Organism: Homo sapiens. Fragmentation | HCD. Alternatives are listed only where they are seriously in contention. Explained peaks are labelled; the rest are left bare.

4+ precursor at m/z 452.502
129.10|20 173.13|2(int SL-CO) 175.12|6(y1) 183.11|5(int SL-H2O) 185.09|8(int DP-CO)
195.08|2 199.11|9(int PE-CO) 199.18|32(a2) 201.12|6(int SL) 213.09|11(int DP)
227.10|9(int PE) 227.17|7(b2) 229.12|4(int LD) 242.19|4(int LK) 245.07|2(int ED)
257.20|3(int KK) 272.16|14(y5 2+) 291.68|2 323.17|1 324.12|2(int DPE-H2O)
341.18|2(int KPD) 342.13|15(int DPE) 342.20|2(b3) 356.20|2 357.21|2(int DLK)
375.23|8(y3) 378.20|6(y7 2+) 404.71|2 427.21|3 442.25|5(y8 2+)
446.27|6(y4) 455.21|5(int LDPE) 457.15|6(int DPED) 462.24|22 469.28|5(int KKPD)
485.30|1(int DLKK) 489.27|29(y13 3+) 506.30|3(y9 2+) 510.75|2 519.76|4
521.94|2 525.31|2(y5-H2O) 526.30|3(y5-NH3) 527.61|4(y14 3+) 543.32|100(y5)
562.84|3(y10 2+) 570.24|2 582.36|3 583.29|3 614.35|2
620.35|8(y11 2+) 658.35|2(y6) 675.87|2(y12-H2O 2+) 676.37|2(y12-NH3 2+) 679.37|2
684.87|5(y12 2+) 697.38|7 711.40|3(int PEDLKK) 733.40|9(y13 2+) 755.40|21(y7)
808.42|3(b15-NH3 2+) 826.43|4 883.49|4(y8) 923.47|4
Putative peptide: LLDPEDLKKPDPASLR [99%]
Explained intensity: 81%
Protein: Anamorsin (CIAPIN1, Q6FI81)
Protein positions: 218-233
Protein's organism: Homo sapiens
Measured neutral mass: 1805.979 Da